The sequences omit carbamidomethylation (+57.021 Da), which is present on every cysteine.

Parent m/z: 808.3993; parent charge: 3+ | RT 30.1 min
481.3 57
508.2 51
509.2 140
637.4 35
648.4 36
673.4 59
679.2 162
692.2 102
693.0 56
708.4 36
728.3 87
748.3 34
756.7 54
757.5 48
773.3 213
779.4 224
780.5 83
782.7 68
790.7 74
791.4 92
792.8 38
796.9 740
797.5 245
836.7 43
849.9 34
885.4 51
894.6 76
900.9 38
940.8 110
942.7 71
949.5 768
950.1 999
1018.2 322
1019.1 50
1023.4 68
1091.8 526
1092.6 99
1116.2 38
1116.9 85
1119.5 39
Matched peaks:
y5 637.4
y6 708.4
y7 779.4
y9 1023.4
y12++ 648.4
y16++ 900.9
y17++ 949.5
y18++ 1018.2
y18+++ 679.2
y19++ 1091.8
y19+++ 728.3
b4-NH3 509.2
b12-H2O++ or b12-NH3++ 692.2
y17-H2O++ or y17-NH3++ 940.8
y7 13C 780.5
ID: QLFHPEQLISGKEDAANNYAR plus a sodium ion in place of a proton (+21.982 Da), site not determined
Assignment confidence: probable
Protein: Tubulin alpha chain (TB927.1.2340, Q4GYY5) | Position in protein: 85-105 | Precursor neutral mass: 2422.176 Da

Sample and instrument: The sample was obtained from Trypanosoma brucei. Proteolysis was carried out with trypsin. Data were collected with CID fragmentation on LTQ Orbitrap. Expect fragment mass errors of up to 0.5 m/z.